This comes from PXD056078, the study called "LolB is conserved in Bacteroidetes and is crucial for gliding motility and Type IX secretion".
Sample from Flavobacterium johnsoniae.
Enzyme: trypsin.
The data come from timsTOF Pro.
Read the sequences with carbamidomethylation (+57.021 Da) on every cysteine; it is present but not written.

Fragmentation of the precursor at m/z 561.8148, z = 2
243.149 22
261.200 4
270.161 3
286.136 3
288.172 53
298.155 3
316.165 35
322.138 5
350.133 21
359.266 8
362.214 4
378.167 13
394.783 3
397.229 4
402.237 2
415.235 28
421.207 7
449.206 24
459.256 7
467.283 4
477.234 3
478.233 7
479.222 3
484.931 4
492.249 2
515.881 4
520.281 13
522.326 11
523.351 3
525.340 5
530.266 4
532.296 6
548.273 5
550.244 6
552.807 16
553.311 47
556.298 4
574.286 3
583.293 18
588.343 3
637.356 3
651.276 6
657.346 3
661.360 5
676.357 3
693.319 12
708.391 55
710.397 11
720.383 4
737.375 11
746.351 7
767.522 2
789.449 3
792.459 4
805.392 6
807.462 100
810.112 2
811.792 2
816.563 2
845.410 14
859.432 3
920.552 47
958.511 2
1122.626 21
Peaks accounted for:
359.266  y3 +VLK
522.326  y4 +Y
637.356  y5 +D
708.391  y6 +A
807.462  y7 +V
920.552  y8 +L
316.165  b2 +W[Oxidation]L
415.235  b3 +V
789.449  y7-H2O
298.155  b2-H2O
397.229  b3-H2O
583.293  b5-H2O
746.351  b6-H2O
845.410  b7-H2O
958.511  b8-H2O
288.172  a2
552.807  precursor-H2O++
1122.626  precursor
350.133  int(ADY)
378.167  int(DYV)
449.206  int(VADY)
Sequence: W[Oxidation]LVADYVLK (confidence 0.90)
Modifications: oxidation on W1; Calculated mass: 1121.6121 Da; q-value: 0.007; Observed mass: 1121.615 Da; Order not shown by the fragments: V7-K9